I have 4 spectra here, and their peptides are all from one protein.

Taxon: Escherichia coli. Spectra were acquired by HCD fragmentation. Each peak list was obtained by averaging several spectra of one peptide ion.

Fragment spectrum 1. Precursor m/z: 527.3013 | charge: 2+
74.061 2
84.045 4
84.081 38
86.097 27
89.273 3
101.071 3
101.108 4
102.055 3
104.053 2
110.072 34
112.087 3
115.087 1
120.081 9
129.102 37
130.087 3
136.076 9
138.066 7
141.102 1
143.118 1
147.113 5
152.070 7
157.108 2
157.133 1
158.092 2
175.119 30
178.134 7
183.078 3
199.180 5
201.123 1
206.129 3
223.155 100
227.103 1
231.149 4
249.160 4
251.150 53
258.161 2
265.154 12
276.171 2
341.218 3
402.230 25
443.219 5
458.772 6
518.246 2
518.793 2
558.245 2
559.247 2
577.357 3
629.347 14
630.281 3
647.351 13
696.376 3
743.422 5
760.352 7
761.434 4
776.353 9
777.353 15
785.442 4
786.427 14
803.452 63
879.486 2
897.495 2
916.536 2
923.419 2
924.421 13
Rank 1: HIPEFVRR - high
Fragment ions: immonium E-H2O at 84.045 | immonium L/I at 86.097 | immonium E at 102.055 | immonium H at 110.072 | immonium R-NH3 at 112.087 | immonium F at 120.081 | y1-H2O+ at 157.108 | y1-NH3+ at 158.092 | y1+ at 175.119 | a2+ at 223.155 | PE internal at 227.103 | b2+ at 251.150 | y6++ at 402.230 | y7++ at 458.772 | p-NH3++ at 518.793 | y4+ at 577.357 | PEFVR internal at 629.347 | y6-H2O+ at 785.442 | y6-NH3+ at 786.427 | y6+ at 803.452 | b7+ at 879.486 | y7+ at 916.536

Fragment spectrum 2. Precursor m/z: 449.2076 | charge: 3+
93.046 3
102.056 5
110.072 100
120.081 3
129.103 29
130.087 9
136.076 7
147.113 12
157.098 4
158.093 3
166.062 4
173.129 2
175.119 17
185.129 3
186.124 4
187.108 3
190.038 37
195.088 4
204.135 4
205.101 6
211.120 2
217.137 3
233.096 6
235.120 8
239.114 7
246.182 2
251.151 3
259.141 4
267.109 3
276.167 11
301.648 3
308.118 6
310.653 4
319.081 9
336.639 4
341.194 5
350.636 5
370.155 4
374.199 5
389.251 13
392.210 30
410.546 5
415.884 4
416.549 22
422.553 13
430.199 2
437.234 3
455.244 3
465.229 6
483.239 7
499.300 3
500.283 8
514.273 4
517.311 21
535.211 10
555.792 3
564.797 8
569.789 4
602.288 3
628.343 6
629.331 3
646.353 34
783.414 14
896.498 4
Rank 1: H[Phospho]TMIHEQITR - high
Fragment ions: immonium E at 102.056 | immonium H at 110.072 | y1-NH3+ at 158.093 | y1+ at 175.119 | y3-H2O++ at 186.124 | a1+ at 190.038 | TM-CO internal at 205.101 | TM internal at 233.096 | HE-CO internal at 239.114 | IH internal at 251.151 | y2-NH3+ at 259.141 | HE internal at 267.109 | y2+ at 276.167 | b2+ at 319.081 | b5++ at 350.636 | y3+ at 389.251 | y6++ at 392.210 | p-H3PO4+++ at 416.549 | TMIH internal at 483.239 | y4-H2O+ at 499.300 | y4-NH3+ at 500.283 | y8++ at 514.273 | y4+ at 517.311 | y9-H2O++ at 555.792 | y9++ at 564.797 | y5-H2O+ at 628.343 | y5-NH3+ at 629.331 | y5+ at 646.353 | y6+ at 783.414 | y7+ at 896.498

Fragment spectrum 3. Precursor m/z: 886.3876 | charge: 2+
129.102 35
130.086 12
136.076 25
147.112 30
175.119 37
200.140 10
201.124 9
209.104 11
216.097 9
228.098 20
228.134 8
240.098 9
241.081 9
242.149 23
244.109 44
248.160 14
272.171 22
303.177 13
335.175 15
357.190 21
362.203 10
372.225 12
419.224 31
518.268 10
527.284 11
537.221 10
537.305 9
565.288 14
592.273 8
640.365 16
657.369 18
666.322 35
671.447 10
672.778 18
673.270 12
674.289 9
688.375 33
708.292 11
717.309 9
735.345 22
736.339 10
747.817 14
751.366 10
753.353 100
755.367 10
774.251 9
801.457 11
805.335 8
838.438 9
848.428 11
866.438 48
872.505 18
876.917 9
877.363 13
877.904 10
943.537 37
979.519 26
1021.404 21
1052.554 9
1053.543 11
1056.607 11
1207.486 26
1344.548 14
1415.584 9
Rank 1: GWIAHWSEMHSDGMK - high
Fragment ions: y1-H2O+ at 129.102 | y1-NH3+ at 130.086 | y1+ at 147.112 | b2+ at 244.109 | y3+ at 335.175 | b3+ at 357.190 | b5+ at 565.288 | y11++ at 672.778 | y11++ 13C at 673.270 | y6+ at 674.289 | y12++ at 708.292 | b13++ at 747.817 | b6+ at 751.366 | y7+ at 805.335 | y9+ at 1021.404 | y10+ at 1207.486 | y11+ at 1344.548 | y12+ at 1415.584

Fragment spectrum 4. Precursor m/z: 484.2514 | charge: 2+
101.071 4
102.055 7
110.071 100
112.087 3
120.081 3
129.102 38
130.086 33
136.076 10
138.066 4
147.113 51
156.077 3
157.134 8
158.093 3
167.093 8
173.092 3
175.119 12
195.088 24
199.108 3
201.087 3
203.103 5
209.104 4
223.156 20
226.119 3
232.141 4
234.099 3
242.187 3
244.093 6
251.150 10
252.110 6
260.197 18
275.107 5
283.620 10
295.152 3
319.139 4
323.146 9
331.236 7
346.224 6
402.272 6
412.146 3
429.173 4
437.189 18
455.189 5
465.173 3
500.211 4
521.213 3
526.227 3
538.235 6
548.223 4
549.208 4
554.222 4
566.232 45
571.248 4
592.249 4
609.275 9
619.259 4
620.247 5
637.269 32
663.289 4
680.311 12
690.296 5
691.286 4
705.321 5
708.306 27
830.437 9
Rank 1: HGGANEAALK - high
Fragment ions: immonium E at 102.055 | immonium H at 110.071 | y1-H2O+ at 129.102 | y1-NH3+ at 130.086 | y1+ at 147.113 | a2+ at 167.093 | EA-CO internal at 173.092 | b2+ at 195.088 | EA internal at 201.087 | b3-H2O+ at 234.099 | y2-H2O+ at 242.187 | NE internal at 244.093 | b3+ at 252.110 | y2+ at 260.197 | b6-NH3++ at 275.107 | b6++ at 283.620 | a4+ at 295.152 | b7++ at 319.139 | b4+ at 323.146 | y3+ at 331.236 | y4+ at 402.272 | b5+ at 437.189 | a6+ at 538.235 | b6-H2O+ at 548.223 | b6-NH3+ at 549.208 | b6+ at 566.232 | a7+ at 609.275 | b7-H2O+ at 619.259 | b7-NH3+ at 620.247 | b7+ at 637.269 | a8+ at 680.311 | b8-H2O+ at 690.296 | b8-NH3+ at 691.286 | b8+ at 708.306 | y9+ at 830.437

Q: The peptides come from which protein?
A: Citrate synthase (gltA, P0ABH7).

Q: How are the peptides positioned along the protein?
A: HTMIHEQITR (111-120), HGGANEAALK (265-274), HIPEFVRR (284-291), GWIAHWSEMHSDGMK (391-405).

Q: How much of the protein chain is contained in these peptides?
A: 43 of 427 amino acid residues (10%).